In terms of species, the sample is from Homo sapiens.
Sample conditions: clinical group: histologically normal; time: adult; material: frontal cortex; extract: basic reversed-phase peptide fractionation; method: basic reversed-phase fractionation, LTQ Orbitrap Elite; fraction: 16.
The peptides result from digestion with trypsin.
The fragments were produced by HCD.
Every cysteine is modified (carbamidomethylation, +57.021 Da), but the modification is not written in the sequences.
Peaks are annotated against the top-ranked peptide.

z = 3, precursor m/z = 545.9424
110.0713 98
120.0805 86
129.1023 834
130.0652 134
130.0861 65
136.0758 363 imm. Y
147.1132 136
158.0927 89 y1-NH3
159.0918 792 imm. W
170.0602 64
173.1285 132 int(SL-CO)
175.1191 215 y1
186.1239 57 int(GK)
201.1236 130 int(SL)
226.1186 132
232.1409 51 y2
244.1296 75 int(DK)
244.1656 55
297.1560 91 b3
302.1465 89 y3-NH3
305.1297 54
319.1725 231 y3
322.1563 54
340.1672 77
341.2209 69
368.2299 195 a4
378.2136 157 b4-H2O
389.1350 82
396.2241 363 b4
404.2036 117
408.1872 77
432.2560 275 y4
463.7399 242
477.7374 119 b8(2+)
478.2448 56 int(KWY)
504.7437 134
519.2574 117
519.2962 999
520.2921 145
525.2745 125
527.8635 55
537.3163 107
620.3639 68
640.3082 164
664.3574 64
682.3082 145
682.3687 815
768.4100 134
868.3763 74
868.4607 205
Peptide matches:
* [Gln->pyro-Glu]-QGKVEDKWYSLSGR: high
Mods: cyclisation to pyroglutamate on the N-terminus
Calculated mass: 1634.8053 Da
Bond coverage: 7 of 13
Taxon: Homo sapiens